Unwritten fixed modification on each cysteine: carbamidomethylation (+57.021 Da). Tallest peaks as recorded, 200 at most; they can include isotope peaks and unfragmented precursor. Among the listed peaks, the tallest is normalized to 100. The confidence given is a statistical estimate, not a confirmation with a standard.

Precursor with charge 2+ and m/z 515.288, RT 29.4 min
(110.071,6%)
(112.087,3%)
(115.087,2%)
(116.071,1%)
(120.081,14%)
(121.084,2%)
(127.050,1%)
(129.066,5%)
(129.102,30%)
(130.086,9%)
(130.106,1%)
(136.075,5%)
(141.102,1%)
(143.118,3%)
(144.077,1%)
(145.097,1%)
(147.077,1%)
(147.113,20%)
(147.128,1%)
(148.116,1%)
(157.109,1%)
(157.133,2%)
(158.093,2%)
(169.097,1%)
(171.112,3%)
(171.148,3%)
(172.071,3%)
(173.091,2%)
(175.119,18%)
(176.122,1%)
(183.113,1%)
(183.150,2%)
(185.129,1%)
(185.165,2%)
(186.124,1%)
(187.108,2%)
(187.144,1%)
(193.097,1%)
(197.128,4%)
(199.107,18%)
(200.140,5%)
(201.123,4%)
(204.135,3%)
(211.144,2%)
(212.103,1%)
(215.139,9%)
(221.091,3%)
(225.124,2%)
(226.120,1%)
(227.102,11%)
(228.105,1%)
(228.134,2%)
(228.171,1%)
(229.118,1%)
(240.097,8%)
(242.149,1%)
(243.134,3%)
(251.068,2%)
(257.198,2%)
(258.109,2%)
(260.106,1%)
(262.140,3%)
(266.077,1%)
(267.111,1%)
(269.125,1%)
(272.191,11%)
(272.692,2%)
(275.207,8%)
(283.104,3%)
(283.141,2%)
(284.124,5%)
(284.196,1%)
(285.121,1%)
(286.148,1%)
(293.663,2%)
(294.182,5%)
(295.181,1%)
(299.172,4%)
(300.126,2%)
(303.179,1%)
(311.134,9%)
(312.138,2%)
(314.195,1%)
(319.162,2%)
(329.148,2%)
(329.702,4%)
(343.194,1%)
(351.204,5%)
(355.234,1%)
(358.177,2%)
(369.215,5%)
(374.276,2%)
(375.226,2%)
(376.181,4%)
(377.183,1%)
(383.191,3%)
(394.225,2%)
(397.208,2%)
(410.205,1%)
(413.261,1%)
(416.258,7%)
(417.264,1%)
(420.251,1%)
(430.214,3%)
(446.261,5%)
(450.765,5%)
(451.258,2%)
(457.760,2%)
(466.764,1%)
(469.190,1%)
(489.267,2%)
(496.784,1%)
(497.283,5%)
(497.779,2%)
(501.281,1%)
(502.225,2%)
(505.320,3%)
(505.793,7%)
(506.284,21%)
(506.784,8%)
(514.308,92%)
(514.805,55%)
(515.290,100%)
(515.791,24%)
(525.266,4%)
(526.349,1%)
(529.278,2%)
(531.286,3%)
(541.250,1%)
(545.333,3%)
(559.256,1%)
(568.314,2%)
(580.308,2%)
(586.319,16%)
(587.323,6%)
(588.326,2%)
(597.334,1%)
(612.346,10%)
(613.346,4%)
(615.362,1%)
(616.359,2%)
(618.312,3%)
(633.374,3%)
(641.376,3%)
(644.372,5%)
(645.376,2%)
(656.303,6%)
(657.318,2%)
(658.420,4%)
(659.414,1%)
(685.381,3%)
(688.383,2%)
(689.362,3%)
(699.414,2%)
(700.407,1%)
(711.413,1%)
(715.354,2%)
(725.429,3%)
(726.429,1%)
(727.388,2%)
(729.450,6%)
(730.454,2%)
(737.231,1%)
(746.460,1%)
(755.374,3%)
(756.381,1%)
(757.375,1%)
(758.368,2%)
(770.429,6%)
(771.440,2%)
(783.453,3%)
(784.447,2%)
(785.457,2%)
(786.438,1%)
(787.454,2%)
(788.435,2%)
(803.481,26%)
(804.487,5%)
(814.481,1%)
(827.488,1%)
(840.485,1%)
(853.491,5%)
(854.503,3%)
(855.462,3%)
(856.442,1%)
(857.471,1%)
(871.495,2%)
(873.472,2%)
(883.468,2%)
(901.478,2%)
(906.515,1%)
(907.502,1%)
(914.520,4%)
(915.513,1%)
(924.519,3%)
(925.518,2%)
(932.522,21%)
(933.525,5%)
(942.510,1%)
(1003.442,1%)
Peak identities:
- 147.113: y1
- 275.207: y2
- 374.276: y3
- 505.320: y4
- 633.374: y5
- 746.460: y6
- 803.481: y7
- 932.522: y8
- 466.764: y8²⁺
- 227.102: b2
- 284.124: b3
- 397.208: b4
- 525.266: b5
- 656.303: b6
- 755.374: b7
- 883.468: b8
- 129.102: y1-H2O
- 130.086: y1-NH3
- 257.198: y2-H2O
- 914.520: y8-H2O
- 457.760: y8-H2O²⁺
- 199.107: a2
- 369.215: a4
- 506.284: precursor-H2O²⁺
- 515.290: precursor²⁺
- 299.172: int. GLQ
- 430.214: int. GLQM
- 130.106: y1-H2O 13C
- 148.116: y1 13C
- 228.105: b2 13C
- 506.784: precursor-H2O²⁺ 13C
- 515.791: precursor²⁺ 13C
- 756.381: b7 13C
- 804.487: y7 13C
- 933.525: y8 13C
Matches:
* PEGLQMVKK 90%
Elemental formula: C45H80N12O13S
Observed mass: 1028.561 Da
Residues the ladder does not order: none

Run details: The study's record names Homo sapiens and Mus musculus. Experimental condition: strain: C57BL/6; material: cerebellum; genotype: wild type; extract: whole tissue lysate (8 M urea); method: Orbitrap Exploris 480. Digestion protease: trypsin. MS/MS fragmentation: HCD.